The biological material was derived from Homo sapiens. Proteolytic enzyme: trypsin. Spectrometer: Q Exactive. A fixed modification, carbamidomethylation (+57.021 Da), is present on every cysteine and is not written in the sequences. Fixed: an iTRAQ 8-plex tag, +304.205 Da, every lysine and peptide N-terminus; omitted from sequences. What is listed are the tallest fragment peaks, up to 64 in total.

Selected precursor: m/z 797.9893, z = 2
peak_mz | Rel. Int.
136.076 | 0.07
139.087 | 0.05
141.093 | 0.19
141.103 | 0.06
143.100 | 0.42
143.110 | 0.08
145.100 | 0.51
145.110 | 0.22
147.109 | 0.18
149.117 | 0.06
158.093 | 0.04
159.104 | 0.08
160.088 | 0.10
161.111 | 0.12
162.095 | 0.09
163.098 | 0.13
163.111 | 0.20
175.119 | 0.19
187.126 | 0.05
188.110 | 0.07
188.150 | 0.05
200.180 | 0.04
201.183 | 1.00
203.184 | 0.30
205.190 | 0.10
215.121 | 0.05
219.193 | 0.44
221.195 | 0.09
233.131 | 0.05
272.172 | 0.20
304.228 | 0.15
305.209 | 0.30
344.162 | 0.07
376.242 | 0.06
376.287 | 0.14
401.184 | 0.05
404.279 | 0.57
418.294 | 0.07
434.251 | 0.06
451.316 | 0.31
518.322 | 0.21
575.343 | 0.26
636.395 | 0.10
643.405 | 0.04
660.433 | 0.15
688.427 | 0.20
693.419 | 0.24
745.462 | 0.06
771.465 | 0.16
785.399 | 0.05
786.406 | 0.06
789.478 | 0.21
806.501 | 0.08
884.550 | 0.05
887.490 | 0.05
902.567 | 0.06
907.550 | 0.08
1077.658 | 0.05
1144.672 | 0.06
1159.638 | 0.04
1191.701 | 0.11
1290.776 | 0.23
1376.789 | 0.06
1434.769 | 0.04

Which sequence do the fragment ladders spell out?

Precursor: m/z 797.9893; charge: 2+; neutral mass: 1593.964 Da.

The y-ion series, read from the C-terminus, with a start of 19.018 (water plus a proton):
y1 451.316: +432.298 = K(+304.21)
y3 636.395: +185.079 = possibly A + N, or G + Q
y4 693.419: +57.024 = G
y5 806.501: +113.082 = L/I
y6 907.550: +101.049 = T
y8 1077.658: +170.108 = possibly A + V, or G + L/I
y9 1191.701: +114.043 = N
What is left from the last y ion to MH+: 403.27 = V with the terminal +304.21

b series, read from the N-terminus, beginning at a proton (1.007):
b1 404.279: +403.272 = V with the terminal +304.21
b2 518.322: +114.043 = N
b3 575.343: +57.021 = G
b4 688.427: +113.084 = L/I
b5 789.478: +101.051 = T
b6 902.567: +113.089 = L/I
b ion 1144.672: +242.105 = possibly N + Q
Beyond the last b ion, up to the whole peptide (MH+, less water): 432.29 = K(+304.21)

Together the steps give VNGLTLG[gap 185.079]K, with each open stretch written as its mass. Read L as L or I.

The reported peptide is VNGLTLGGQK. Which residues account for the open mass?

- GQ: calculated 185.080, observed 185.079
Total: 1593.966 Da calculated, 1593.964 Da from the precursor.

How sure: 0.99
Assigned peaks: whole tag = 305.209; a1 = 376.287; b1 = 404.279; y1 = 451.316; b2 = 518.322; b3 = 575.343; y3 = 636.395; a4 = 660.433; b4 = 688.427; y4 = 693.419; b5-H2O = 771.465; b5 = 789.478; y5 = 806.501; b6-H2O = 884.550; b6 = 902.567; y6 = 907.550; y8 = 1077.658; b9 = 1144.672; y9 = 1191.701